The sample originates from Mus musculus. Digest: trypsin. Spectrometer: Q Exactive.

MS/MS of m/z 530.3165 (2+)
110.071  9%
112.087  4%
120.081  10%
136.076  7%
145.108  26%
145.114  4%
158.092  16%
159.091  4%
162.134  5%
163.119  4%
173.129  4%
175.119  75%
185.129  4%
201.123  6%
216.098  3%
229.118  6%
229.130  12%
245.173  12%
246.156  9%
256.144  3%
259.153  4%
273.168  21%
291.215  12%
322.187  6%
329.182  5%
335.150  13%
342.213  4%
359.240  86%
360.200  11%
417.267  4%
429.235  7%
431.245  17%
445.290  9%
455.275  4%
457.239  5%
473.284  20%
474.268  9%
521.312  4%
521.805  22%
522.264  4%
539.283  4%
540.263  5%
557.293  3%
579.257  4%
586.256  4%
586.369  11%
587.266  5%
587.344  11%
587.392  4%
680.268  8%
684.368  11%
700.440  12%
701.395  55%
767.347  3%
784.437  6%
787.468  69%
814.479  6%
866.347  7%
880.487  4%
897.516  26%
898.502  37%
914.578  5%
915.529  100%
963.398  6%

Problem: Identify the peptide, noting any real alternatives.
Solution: [+144.1021]-QSLLDLAR
Reliability: 0.99
Alternative assignments: none in contention

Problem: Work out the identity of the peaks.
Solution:
ion	m/z
imm R-NH3	112.087
intact tag	145.108
y1-NH3	158.092
internal SL-CO	173.129
y1	175.119
internal LA	185.129
internal SL	201.123
internal LD	229.118
y2-NH3	229.130
a1	245.173
y2	246.156
b1	273.168
y3-NH3	342.213
y3	359.240
b2	360.200
internal SLLD	429.235
a3	445.290
b3-H2O	455.275
y4-NH3	457.239
b3	473.284
y4	474.268
p-H2O++	521.312
p-NH3++	521.805
b4	586.369
b5-NH3	684.368
y6	700.440
b5	701.395
y7	787.468
b6	814.479